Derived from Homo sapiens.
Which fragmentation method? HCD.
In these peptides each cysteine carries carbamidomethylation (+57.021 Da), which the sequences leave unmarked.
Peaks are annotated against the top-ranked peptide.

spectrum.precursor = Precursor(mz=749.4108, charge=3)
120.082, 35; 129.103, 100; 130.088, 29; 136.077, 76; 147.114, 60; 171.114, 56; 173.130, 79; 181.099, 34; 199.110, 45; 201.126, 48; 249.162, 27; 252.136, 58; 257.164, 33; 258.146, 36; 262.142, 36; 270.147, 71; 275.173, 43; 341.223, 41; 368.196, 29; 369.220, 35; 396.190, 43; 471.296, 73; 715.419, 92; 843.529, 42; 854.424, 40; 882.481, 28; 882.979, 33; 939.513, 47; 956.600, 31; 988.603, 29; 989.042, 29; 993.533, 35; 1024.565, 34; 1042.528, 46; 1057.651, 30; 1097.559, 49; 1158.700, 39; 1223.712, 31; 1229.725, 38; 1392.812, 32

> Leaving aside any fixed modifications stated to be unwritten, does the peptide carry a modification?
No, none.

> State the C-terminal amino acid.
Lysine [K].

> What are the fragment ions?
147.114: y1, 275.173: y2, 471.296: y4, 715.419: y6, 956.600: y8, 1057.651: y9, 1158.700: y10, 1229.725: y11, 1392.812: y12, 882.481: y15^2+, 939.513: y16^2+, 989.042: y17^2+, 1024.565: y18^2+, 199.110: b2, 270.147: b3, 369.220: b4, 854.424: b8, 129.103: y1-H2O, 130.088: y1-NH3, 257.164: y2-H2O, 258.146: y2-NH3, 181.099: b2-H2O, 252.136: b3-H2O, 171.114: a2, 341.223: a4, 120.082: imm F, 136.077: imm Y, 882.979: y15^2+ 13C

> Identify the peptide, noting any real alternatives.
PTAVNWNAYATTIKPFPVQK
Match probability: 0.99
Alternatives: -

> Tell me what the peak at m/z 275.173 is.
That peak, m/z 275.173, is y2: the last 2 residues (QK), charge 1+.